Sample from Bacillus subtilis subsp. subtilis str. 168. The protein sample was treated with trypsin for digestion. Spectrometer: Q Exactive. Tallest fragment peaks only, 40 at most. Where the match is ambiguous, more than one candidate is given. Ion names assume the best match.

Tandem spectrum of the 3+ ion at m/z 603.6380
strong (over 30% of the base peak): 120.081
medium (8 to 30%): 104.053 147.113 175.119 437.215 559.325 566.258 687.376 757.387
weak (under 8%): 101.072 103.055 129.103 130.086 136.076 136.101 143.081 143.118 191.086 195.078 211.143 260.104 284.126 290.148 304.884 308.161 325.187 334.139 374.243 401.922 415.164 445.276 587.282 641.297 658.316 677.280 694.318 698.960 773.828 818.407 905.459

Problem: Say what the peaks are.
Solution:
147.113,y1
374.243,y3
445.276,y4
559.325,y5
687.376,y6
818.407,y7
905.459,y8
325.187,b3
587.282,b5
658.316,b6
757.387,b7
129.103,y1-H2O
130.086,y1-NH3
195.078,b2-NH3
308.161,b3-NH3
641.297,b6-NH3
211.143,int(PL)
260.104,int(MQ)
334.139,int(FDA)
101.072,immonium Q
104.053,immonium M
120.081,immonium F

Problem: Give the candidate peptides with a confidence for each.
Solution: NPLFDAVFSMQNANIK, probability 99%